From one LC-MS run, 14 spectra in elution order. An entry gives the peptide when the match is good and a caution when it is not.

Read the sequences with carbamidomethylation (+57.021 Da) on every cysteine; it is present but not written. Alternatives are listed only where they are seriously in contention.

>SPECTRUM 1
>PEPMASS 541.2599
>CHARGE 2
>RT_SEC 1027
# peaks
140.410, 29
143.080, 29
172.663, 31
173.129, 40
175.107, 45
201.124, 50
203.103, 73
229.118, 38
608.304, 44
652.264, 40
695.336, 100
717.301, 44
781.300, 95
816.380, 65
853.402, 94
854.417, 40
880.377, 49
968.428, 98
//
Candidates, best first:
1) IDGTSSTTSRG	90%
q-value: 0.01; Protein match: NADH dehydrogenase [ubiquinone] 1 beta subcomplex subunit 6 (BV898_12286, A0A1W0WE35); Residues: 156-166; Stretches of unproven order: G3-T4, S6-G11
Interpreted peaks: 175.107 TT-CO internal, 201.124 a2, 203.103 TT internal, 229.118 b2, 608.304 y6, 695.336 y7, 853.402 y9, 968.428 y10

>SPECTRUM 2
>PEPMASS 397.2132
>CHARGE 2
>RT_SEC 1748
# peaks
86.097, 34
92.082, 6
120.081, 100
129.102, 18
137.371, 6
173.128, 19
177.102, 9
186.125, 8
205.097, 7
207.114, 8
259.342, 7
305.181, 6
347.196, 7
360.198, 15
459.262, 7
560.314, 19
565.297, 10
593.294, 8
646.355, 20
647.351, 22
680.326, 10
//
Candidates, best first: unassigned

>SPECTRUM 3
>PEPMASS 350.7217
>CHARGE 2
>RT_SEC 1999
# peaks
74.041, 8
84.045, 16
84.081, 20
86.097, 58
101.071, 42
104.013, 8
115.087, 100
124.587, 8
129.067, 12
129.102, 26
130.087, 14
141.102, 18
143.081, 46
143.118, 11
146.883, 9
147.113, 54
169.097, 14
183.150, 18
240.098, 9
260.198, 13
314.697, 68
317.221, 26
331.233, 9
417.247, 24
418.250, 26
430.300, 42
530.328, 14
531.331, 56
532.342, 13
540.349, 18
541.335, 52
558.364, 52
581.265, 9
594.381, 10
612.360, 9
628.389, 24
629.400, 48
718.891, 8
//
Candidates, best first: unidentified

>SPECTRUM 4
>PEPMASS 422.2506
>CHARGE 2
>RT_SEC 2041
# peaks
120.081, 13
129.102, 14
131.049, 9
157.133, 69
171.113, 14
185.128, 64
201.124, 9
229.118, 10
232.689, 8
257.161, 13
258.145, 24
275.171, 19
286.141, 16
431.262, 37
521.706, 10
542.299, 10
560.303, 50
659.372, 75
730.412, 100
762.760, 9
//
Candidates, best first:
1) IAVEGVQK	95%
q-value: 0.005; Protein match: Signal recognition particle 54 kDa protein (BV898_13775, A0A1W0W9L9); Residues: 171-178; Stretches of unproven order: G5-V6, Q7-K8
Interpreted peaks: 129.102 y1-H2O, 157.133 a2, 171.113 AV internal, 185.128 b2, 201.124 VE-CO internal, 229.118 VE internal, 257.161 y2-H2O, 258.145 y2-NH3, 275.171 y2, 286.141 VEG internal, 431.262 y4, 542.299 y5-H2O, 560.303 y5, 659.372 y6, 730.412 y7

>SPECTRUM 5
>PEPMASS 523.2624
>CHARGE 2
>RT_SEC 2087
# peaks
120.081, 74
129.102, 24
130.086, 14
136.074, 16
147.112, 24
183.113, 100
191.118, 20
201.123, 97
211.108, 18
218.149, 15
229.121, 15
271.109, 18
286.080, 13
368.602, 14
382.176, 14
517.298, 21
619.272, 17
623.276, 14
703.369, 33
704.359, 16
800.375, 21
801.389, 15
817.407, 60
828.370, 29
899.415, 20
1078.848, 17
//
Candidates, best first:
1) EVNGEDALAK	90%
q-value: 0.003; Protein match: 26S proteasome non-ATPase regulatory subunit 3 (BV898_01860, A0A1W0XAM2); Residues: 19-28; Stretches of unproven order: E1-V2, G4-E5, D6-L8
Interpreted peaks: 129.102 y1-H2O, 130.086 y1-NH3, 147.112 y1, 201.123 a2, 211.108 b2-H2O, 218.149 y2, 229.121 b2, 382.176 b4-H2O, 517.298 y5, 703.369 y7, 800.375 y8-NH3, 817.407 y8, 828.370 b8, 899.415 b9

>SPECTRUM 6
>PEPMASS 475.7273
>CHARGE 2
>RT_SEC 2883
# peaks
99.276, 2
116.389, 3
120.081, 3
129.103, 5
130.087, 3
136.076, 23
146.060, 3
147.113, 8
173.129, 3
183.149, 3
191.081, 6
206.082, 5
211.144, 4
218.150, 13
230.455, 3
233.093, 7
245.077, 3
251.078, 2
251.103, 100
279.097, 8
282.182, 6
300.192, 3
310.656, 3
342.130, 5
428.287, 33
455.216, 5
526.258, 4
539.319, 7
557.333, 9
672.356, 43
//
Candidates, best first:
1) DYDEPLAK	85%
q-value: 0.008; Protein match: Endoplasmin (BV898_01780, A0A1W0X9N6); Residues: 375-382; Stretches of unproven order: D1-Y2, P5-L6
Interpreted peaks: 129.103 y1-H2O, 130.087 y1-NH3, 136.076 imm. Y, 147.113 y1, 183.149 PL-CO internal, 211.144 PL internal, 218.150 y2, 245.077 DE internal, 251.103 a2, 279.097 b2, 282.182 PLA internal, 342.130 DEP internal, 428.287 y4, 455.216 DEPL internal, 539.319 y5-H2O, 557.333 y5, 672.356 y6

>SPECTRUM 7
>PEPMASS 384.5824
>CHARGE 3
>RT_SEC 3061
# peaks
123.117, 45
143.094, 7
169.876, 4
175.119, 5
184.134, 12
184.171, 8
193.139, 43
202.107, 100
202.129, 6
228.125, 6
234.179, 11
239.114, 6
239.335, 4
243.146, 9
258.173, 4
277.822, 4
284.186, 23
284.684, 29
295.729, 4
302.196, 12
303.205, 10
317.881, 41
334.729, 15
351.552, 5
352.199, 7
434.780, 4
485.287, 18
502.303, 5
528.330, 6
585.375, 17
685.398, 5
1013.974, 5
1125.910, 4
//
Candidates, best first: no reliable match

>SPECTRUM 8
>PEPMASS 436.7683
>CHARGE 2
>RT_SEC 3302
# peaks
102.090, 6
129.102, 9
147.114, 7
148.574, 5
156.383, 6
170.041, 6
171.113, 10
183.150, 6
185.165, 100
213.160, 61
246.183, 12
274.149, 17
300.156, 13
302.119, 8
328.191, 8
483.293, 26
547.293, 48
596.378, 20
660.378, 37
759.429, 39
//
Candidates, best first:
1) IVLPGM[Oxidation]VK	90%
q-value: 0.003; Protein match: Very-long-chain 3-oxoacyl-CoA reductase-B (BV898_05776, A0A1W0WYD8); Residues: 180-187; Stretches of unproven order: I1-V2, P4-M6
Interpreted peaks: 129.102 y1-H2O, 147.114 y1, 185.165 a2, 213.160 b2, 246.183 y2, 274.149 y5++, 302.119 PGM[Oxidation] internal, 483.293 y5-CH4SO, 547.293 y5, 596.378 y6-CH4SO, 660.378 y6

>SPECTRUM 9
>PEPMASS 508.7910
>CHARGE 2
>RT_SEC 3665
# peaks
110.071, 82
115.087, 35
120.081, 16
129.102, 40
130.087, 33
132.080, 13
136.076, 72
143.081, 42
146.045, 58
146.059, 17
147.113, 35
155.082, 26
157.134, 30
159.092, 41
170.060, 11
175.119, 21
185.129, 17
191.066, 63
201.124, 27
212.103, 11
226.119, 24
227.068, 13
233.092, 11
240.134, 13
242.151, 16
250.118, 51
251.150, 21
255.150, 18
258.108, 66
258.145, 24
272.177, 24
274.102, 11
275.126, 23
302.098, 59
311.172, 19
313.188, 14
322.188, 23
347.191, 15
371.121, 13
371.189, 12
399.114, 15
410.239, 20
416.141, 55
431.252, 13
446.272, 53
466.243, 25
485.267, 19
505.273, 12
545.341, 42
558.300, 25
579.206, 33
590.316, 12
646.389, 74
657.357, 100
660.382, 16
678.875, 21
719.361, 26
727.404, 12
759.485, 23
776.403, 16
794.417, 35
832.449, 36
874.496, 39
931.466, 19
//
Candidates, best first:
1) AADLTVSALR	95%
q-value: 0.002; Protein match: Carnitine O-palmitoyltransferase 2, mitochondrial (BV898_04292, A0A1W0X2J7); Residues: 181-190; Stretches of unproven order: S7-L9
Interpreted peaks: 115.087 a2, 143.081 b2, 175.119 y1, 240.134 VSA-H2O internal, 258.108 b3, 258.145 VSA internal, 371.189 b4, 446.272 y4, 545.341 y5, 646.389 y6, 874.496 y8

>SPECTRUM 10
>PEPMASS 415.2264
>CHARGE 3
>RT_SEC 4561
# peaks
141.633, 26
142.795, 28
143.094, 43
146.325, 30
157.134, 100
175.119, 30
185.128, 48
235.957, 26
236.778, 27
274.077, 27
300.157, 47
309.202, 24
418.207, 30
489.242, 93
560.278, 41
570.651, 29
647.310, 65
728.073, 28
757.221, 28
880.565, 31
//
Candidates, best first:
1) ALLADLSAAQDR	99%
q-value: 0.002; Protein match: Lamin-2 (A0A125S9M5); Residues: 333-344; Stretches of unproven order: A1-L2, L3-L6, Q10-D11
Interpreted peaks: 157.134 a2, 175.119 y1, 185.128 b2, 300.157 LAD internal, 418.207 y3, 489.242 y4, 560.278 y5, 647.310 y6

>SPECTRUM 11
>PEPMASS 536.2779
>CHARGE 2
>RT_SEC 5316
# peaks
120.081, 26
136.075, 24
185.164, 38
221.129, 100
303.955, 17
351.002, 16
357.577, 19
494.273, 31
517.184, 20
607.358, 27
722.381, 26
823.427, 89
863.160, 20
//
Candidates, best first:
1) TFTDIFATR	95%
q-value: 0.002; Protein match: Annexin (BV898_07099, A0A1W0WUL5); Residues: 241-249; Stretches of unproven order: T1-F2, F6-R9
Interpreted peaks: 120.081 imm. F, 221.129 a2, 494.273 y4, 607.358 y5, 722.381 y6, 823.427 y7

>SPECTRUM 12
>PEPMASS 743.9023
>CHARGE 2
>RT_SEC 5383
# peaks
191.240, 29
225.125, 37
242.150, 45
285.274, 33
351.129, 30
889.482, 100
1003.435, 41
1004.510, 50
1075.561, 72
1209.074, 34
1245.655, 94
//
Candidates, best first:
1) IQGLADPVEAFAQK	90%
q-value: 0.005; Protein match: Hypoxanthine-guanine phosphoribosyltransferase (BV898_13267, A0A1W0WBC3); Residues: 159-172; Stretches of unproven order: I1-Q2, G3-A5, P7-K14
Interpreted peaks: 225.125 b2-NH3, 242.150 b2, 889.482 y8, 1004.510 y9, 1245.655 y12

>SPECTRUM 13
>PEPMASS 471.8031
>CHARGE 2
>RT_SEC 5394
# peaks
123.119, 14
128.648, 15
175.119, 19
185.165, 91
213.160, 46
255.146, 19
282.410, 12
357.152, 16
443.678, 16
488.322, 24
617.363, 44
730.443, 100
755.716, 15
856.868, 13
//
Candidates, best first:
1) LVIELLSR	90%
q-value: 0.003; Protein match: Vitellogenin-6 (BV898_08330, A0A1W0WQU7); Residues: 600-607; Stretches of unproven order: L1-V2, L5-S7
Interpreted peaks: 175.119 y1, 185.165 a2, 213.160 b2, 488.322 y4, 617.363 y5, 730.443 y6

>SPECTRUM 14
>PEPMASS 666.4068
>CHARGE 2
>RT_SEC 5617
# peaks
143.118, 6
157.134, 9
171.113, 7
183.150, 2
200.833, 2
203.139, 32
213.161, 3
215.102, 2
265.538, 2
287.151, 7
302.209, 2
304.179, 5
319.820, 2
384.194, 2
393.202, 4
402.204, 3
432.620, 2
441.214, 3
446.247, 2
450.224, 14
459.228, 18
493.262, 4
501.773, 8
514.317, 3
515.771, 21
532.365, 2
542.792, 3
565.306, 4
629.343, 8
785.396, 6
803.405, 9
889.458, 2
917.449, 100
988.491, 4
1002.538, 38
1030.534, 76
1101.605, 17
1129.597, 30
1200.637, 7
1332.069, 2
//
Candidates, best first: no reliable match
Several fragments fit a peptide of similar m/z: FRPLDSSNIVAI [z=2] - 203.139 y2, 302.209 y3, 304.179 b2, 514.317 b4, 629.343 b5, 803.405 b7, 917.449 b8, 1030.534 b9, 1129.597 b10, 1200.637 b11

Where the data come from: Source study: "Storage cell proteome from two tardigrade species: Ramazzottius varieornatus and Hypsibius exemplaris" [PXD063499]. Organisms in this study: Ramazzottius varieornatus and Hypsibius exemplaris. Recorded for this sample: material: storage cells; treatment: starved 48 h. Digest: trypsin. These are HCD spectra acquired on Orbitrap Exploris 480.